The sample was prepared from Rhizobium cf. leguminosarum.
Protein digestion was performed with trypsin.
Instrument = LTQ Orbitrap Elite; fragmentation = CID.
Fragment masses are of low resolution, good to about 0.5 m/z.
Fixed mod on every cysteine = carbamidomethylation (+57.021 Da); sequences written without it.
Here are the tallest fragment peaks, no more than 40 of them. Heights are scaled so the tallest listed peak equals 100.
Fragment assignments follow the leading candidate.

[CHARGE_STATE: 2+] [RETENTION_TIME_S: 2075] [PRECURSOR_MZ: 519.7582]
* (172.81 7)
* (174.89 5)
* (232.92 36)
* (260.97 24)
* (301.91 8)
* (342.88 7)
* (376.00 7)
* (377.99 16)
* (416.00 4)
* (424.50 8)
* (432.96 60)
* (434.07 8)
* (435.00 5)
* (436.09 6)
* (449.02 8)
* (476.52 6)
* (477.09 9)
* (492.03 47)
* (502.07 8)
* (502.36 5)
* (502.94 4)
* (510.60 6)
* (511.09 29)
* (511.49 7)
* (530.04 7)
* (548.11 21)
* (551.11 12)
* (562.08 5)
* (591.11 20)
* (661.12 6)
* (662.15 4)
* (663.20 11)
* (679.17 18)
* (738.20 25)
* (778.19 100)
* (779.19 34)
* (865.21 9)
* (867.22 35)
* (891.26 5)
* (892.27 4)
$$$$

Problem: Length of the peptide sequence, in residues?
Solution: 10 amino acid residues.

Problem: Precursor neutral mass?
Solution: 1037.502 Da = 2 × (m/z − 1.00728).

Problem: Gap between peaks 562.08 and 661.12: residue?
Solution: It works out to 99.04, which fits valine (V) (residue mass 99.07).

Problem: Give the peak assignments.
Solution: y4 377.99; y5 477.09; y6 548.11; y7 663.20; y8 778.19; y9 891.26; b2 260.97; b3 376.00; b5 562.08; b6 661.12; b9 892.27; a2 232.92; prec-H2O^2 510.60; y8 isotope 779.19

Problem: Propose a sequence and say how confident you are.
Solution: {"FLDDAVSSGK": "confident"}

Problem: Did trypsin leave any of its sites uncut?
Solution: No site was missed.

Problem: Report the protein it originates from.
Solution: Aldo/keto reductase (A4A59_08680, A0A154IRH7, Rhizobium leguminosarum), residues 136 to 145 (shared; other genes: 21).